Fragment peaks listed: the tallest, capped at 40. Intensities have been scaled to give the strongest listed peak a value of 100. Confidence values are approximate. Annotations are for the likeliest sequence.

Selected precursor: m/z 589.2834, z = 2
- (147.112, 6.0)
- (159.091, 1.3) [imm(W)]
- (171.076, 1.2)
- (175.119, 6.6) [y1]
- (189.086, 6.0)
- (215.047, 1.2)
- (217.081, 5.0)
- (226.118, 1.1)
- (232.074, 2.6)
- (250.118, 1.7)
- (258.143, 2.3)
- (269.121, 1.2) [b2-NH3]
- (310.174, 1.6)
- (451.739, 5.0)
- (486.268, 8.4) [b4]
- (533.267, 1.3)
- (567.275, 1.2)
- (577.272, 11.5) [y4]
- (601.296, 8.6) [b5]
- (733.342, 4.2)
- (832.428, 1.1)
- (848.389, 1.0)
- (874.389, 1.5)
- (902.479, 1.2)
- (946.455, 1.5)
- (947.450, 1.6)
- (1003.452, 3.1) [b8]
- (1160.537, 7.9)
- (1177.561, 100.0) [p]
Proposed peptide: RETVN(+0.98)SWER
Est. probability: 0.99
Calculated monoisotopic mass: 1176.5524 Da
Matched intensity: 72%
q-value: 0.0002
From protein: Saccharopine dehydrogenase (aass-1, U4PFH6)
Species: Caenorhabditis elegans

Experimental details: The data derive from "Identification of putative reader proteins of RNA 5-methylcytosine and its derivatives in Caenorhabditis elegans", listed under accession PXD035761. In terms of species, the sample is from Caenorhabditis elegans. Whole-worm lysate pulldown with biotinylated modified RNA baits; TCEP reduction, iodoacetamide alkylation, Lys-C/trypsin digestion, C18 desalting; nano RP-LC (50 cm EASY-Spray C18, 4 h gradient) on Q Exactive, DDA top-15 HCD; MaxQuant, iBAQ. The sample: material: whole worm lysate, RNA bait pulldown; time: gravid adult; medium: NGM plates with E. coli HB101. Digestion protease: trypsin. The data come from Q Exactive. These are deconvoluted peaks, so an ion of higher charge, the precursor included, can appear at its 1+ m/z.